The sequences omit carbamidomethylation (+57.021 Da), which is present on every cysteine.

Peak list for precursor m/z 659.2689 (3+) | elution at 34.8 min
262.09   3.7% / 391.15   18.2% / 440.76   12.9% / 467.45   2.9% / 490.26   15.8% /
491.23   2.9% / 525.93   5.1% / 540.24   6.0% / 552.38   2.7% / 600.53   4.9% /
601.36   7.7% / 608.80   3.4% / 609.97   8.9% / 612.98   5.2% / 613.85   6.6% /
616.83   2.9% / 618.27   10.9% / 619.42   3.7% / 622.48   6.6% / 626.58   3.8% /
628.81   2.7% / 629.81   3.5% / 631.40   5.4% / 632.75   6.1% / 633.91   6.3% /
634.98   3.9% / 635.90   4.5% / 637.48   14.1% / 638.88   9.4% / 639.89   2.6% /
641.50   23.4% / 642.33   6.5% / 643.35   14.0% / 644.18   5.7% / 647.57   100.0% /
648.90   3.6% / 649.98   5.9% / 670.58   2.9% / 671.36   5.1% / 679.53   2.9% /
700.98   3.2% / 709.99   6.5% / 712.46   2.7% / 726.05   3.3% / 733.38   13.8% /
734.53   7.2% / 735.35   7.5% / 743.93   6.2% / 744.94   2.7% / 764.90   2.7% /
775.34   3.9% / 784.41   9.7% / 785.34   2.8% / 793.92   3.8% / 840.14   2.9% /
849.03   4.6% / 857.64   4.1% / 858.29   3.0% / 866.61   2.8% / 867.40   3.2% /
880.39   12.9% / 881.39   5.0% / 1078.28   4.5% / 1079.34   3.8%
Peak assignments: 391.15 (y3), 490.26 (y4), 733.38 (y6), 880.39 (y7), 440.76 (y7^2+), 618.27 (y5), 784.41 (b14-H2O^2+), 609.97 (y10^2+), 734.53 (y6 isotope), 525.93 (y9^2+), 881.39 (y7 isotope), 619.42 (y5 isotope), 262.09 (y2), 491.23 (y4 isotope)
Top candidate: EDGQQSIDGIFDQVESR and an iron(III) ion in place of three protons (+52.911 Da), position not fixed by the fragments
Probability correct: 90%
Protein's organism: Mycobacterium tuberculosis

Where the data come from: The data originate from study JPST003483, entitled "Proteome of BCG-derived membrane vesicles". Organism of origin: Mycobacterium tuberculosis variant bovis BCG. Sample conditions: strain: BCG; material: membrane vesicles; extract: SDS-PAGE in-gel tryptic digest. Proteolytic enzyme: trypsin. Note that the instrument was LTQ Orbitrap Velos Pro. Fragment tolerance: 0.5 m/z.